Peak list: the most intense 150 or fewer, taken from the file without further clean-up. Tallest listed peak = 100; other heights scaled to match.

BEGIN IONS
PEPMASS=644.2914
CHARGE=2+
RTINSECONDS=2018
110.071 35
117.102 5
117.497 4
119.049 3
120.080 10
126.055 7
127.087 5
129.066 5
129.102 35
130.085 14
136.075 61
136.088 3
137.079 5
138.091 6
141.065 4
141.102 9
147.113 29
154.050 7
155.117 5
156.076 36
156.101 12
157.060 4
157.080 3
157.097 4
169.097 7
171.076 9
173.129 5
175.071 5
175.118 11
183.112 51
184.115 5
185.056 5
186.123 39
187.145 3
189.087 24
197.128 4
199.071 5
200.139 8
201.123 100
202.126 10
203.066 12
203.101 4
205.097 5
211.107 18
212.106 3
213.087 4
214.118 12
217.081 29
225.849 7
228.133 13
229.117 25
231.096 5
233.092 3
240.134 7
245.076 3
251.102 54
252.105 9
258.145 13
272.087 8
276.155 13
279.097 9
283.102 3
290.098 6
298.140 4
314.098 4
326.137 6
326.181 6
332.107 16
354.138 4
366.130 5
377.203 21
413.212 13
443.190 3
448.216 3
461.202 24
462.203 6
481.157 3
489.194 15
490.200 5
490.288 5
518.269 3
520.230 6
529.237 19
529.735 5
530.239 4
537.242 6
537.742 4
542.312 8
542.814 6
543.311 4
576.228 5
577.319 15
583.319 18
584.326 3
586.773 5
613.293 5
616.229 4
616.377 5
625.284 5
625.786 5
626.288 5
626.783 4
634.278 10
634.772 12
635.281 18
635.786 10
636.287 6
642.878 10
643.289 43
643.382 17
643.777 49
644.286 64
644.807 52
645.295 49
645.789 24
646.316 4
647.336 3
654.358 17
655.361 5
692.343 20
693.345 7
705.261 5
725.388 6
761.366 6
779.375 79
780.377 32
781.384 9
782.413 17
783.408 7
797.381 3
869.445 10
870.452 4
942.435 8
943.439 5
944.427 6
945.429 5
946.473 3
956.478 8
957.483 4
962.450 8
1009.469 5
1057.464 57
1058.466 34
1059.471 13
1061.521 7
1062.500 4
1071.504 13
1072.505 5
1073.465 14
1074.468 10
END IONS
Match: SEDSSGAAGLSGLH
Confidence: almost certain, 99%
Modified residues: none
Precursor error: -4.4 ppm
Bond coverage: 10 of 13
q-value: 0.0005
Protein's organism: Homo sapiens
Specificity: one end was not made by the enzyme
Annotation: y1 at 156.076, y3 at 326.181, y4 at 413.212, y6 at 583.319, y7 at 654.358, y8 at 725.388, y9 at 782.413, y10 at 869.445, y11 at 956.478, y12 at 1071.504, b2 at 217.081, b3 at 332.107, b8 at 705.261, b2-18 at 199.071, b3-18 at 314.098, a2 at 189.087, parent-18(2+) at 635.281, GLS-18 internal at 240.134, GLS internal at 258.145, DSS-18 internal at 272.087, DSS internal at 290.098, immonium H at 110.071, y1 iso1 at 157.080, y6 iso1 at 584.326, parent-18(2+) iso1 at 635.786, parent-18(2+) iso2 at 636.287, y7 iso1 at 655.361, y10 iso1 at 870.452, y11 iso1 at 957.483, y12 iso1 at 1072.505

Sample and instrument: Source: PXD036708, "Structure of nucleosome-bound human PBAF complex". The biological material was derived from Homo sapiens. Experimental condition: strain: Expi293F; material: purified recombinant PBAF complex bound to acetylated nucleosome; treatment: DSS cross-linking with ADP-BeF3. Protein cleavage by trypsin. Peptides were fragmented with HCD and the spectra were recorded on Q Exactive.